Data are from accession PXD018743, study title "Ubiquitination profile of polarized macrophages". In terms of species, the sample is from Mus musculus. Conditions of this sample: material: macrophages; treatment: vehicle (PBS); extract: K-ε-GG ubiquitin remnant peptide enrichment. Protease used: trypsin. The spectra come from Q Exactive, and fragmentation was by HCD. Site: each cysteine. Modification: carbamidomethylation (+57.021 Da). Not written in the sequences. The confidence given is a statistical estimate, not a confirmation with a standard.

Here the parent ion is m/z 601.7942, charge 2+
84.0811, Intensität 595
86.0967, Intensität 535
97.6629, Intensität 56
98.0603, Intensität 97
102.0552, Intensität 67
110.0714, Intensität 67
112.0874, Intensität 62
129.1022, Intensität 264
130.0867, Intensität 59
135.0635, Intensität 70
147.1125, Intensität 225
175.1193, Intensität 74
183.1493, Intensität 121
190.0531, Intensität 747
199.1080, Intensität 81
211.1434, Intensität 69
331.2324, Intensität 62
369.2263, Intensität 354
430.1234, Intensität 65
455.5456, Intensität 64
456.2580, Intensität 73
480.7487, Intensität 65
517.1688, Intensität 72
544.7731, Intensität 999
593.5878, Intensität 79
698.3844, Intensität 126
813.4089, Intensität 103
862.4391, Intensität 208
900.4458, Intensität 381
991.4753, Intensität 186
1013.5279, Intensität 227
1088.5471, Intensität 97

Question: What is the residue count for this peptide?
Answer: Its length is 9 residues.

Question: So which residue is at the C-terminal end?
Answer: Arginine, symbol R.

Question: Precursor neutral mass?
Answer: Result 1201.574 Da; calc: (m/z − 1.00728) × 2.

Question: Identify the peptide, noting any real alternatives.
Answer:
  [Acetyl]-M[Oxidation]ISDK[GG]SPPR: confident

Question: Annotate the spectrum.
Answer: 190.0531: b1 | 86.0967: Imm-L/I | 900.4458: y7 | 369.2263: y3 | 1013.5279: y8 | 698.3844: y5 | 813.4089: y6 | 175.1193: y1 | 456.2580: y4 | 112.0874: Imm-R-NH3